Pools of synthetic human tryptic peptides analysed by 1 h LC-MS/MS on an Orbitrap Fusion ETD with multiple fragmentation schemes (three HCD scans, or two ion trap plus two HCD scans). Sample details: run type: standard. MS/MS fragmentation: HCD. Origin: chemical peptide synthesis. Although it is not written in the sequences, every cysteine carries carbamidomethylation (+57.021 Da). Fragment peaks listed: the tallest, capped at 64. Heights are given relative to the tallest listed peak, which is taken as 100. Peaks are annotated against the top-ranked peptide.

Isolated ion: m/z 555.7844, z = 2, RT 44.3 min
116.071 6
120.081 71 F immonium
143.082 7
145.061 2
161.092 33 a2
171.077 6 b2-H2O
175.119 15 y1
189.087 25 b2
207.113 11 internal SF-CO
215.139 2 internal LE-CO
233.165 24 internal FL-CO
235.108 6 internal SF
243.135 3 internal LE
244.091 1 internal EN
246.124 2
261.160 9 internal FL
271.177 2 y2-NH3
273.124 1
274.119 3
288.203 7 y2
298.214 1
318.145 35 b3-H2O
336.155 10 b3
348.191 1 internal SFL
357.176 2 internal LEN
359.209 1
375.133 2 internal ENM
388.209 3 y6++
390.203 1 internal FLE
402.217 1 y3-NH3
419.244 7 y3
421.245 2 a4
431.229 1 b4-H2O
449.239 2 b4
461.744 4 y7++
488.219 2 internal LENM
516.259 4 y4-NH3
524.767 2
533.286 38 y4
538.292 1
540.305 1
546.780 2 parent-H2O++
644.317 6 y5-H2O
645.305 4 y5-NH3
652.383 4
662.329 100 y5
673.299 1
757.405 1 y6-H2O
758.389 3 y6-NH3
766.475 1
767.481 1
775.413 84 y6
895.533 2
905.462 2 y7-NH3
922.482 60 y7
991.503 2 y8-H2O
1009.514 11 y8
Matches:
1) TSFLENMIR (prob. 0.99)
PTMs: none
Molecular formula: C48H79N13O15S
Mass error: +0.3 ppm
Share of listed intensity explained: 94%
Observed mass: 1109.554 Da
Order not shown by the fragments: none